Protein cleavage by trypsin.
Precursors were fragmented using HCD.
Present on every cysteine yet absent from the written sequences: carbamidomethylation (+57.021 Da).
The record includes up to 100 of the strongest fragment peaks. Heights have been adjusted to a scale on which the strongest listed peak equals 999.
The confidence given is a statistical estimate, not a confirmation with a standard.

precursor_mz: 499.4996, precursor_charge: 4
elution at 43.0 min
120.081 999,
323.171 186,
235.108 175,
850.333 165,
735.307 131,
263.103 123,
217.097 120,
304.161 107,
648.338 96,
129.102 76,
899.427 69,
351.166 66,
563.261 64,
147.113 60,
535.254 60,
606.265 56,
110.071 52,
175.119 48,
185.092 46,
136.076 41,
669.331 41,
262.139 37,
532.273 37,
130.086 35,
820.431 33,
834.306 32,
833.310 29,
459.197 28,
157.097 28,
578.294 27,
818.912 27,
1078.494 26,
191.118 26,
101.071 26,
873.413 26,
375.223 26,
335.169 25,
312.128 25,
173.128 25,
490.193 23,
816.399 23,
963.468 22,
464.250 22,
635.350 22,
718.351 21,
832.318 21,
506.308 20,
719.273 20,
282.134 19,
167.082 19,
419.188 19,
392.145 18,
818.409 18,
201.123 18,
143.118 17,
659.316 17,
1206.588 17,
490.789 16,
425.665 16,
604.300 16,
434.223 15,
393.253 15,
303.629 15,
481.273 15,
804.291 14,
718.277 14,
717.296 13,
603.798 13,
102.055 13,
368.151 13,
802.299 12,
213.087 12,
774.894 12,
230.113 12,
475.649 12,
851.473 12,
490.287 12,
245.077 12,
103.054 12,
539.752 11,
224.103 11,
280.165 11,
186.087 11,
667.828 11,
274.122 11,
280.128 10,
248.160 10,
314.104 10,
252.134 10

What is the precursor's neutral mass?
Neutral mass = 4 × (m/z − 1.00728) = 1993.969 Da.

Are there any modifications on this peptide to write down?
None.

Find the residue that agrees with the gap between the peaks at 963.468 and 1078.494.
Measured gap 115.026 versus residue mass 115.027: a match to aspartate (D).

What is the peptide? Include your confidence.
FDPSLTQKDFFHLDER
Conf.: fairly confident

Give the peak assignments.
175.119 y1
304.161 y2
419.188 y3
532.273 y4
669.331 y5
335.169 y5(2+)
816.399 y6
963.468 y7
1078.494 y8
539.752 y8(2+)
1206.588 y9
603.798 y9(2+)
667.828 y10(2+)
718.351 y11(2+)
774.894 y12(2+)
818.409 y13(2+)
578.294 y14(3+)
263.103 b2
659.316 y10-NH3(2+)
235.108 a2
157.097 PS-CO internal
167.082 PS-H2O internal
173.128 SL-CO internal
185.092 PS internal
201.123 SL internal
213.087 DP internal
230.113 TQ internal
245.077 DE internal
101.071 immonium Q
102.055 immonium E
110.071 immonium H
120.081 immonium F
604.300 y9(2+) isotope
818.912 y13(2+) isotope

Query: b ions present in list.
b2.

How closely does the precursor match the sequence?
Error +8.0 ppm vs. calculated m/z 499.4956.

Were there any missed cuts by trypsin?
The chain stayed uncut after K8, which makes 1.